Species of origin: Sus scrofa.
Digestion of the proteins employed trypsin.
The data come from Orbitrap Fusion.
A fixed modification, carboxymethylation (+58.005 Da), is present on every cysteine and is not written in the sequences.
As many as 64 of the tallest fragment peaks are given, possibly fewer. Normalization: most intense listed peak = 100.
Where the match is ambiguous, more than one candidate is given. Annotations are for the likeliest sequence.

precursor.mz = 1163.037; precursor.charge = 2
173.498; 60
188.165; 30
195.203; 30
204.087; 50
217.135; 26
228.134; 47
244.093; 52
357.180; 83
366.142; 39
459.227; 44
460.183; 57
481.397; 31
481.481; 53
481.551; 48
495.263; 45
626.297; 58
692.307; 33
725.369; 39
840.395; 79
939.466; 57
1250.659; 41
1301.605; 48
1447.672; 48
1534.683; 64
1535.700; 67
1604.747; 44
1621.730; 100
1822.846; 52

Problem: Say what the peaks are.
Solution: 495.26 -> y4; 626.30 -> y5 +M; 725.37 -> y6 +V; 840.40 -> y7 +D; 939.47 -> y8 +V; 1447.67 -> y12; 1534.68 -> y13 +S; 1621.73 -> y14 +S; 228.13 -> b2 +IN; 357.18 -> b3 +E; 244.09 -> int NE

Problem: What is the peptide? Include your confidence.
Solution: INEFSISSFCTVVDVMNFSK
Probability correct: 99%